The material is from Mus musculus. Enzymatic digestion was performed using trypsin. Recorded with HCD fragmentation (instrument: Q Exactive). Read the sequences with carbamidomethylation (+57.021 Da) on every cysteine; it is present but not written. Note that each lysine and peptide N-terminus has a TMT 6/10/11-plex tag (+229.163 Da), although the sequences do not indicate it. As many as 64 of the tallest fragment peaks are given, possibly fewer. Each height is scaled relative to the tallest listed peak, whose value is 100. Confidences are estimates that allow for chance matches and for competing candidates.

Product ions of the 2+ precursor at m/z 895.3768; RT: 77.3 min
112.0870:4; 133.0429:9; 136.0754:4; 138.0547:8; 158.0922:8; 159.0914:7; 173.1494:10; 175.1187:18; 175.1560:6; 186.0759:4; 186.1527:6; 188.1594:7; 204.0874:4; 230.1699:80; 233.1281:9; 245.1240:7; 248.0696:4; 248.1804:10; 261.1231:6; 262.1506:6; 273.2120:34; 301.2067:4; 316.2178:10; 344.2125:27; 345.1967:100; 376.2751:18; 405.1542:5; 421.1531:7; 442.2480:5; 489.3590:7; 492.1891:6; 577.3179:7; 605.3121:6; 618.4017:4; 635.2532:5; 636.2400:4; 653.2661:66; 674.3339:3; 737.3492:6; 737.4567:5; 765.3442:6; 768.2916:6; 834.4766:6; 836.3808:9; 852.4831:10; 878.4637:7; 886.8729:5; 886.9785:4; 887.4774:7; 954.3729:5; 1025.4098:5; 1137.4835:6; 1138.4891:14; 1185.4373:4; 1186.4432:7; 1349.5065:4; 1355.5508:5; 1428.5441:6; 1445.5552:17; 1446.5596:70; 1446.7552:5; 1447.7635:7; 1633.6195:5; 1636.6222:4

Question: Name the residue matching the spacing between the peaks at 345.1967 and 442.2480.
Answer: Measured gap 97.0513 versus residue mass 97.0528: a match to proline (P).

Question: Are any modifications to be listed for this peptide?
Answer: No, there is none to report.

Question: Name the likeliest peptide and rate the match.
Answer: DPYCAWDGSSCSR (0.99)

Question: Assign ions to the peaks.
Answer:
175.1187: y1
262.1506: y2
653.2661: y6
768.2916: y7
954.3729: y8
1025.4098: y9
1185.4373: y10
1445.5552: y12
345.1967: b1
442.2480: b2
605.3121: b3
765.3442: b4
836.3808: b5
1137.4835: b7
158.0922: y1-NH3
245.1240: y2-NH3
405.1542: y3-NH3
492.1891: y4-NH3
635.2532: y6-H2O
636.2400: y6-NH3
577.3179: a3
737.3492: a4
233.1281: int(PY-CO)
248.0696: int(SC)
261.1231: int(PY)
421.1531: int(PYC)
112.0870: immonium R-NH3
133.0429: immonium C(cam)
136.0754: immonium Y
159.0914: immonium W
230.1699: whole tag